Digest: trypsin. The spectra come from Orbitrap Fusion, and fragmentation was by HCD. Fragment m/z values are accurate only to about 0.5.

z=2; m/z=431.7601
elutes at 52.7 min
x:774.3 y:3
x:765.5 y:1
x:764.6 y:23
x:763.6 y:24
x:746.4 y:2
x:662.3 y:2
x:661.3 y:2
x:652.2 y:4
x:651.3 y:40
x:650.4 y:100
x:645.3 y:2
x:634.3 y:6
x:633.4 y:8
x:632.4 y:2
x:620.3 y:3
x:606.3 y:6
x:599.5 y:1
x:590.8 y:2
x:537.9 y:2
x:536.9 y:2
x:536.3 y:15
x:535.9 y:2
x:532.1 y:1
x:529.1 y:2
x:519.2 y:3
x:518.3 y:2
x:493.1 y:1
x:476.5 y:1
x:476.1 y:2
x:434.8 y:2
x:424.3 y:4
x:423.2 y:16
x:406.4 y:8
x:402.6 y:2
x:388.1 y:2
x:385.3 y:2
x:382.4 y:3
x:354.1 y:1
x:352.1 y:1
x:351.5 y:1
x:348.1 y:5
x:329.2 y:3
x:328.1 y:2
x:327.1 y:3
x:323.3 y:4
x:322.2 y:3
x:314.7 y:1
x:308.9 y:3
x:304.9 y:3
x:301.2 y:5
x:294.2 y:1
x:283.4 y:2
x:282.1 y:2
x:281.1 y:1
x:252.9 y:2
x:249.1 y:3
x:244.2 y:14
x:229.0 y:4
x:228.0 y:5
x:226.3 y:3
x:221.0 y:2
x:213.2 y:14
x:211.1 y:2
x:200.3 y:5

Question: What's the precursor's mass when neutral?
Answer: 861.506 Da. Working: subtract the proton mass 1.00728 from the m/z, then multiply by 2.

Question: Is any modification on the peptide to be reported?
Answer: No, none.

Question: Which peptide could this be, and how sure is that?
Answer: LVNPLLHG
Match probability: 95%
Alternative assignments: -

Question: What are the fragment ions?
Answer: 536.3 [y5], 650.4 [y6], 424.3 [b4], 518.3 [y5-H2O], 406.4 [b4-H2O], 213.2 [b2 or y2], 651.3 [y6 iso1]

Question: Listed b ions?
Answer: b4.

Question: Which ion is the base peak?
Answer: m/z 650.4 is assigned as y6, that is, the last 6 residues (NPLLHG), charge 1+.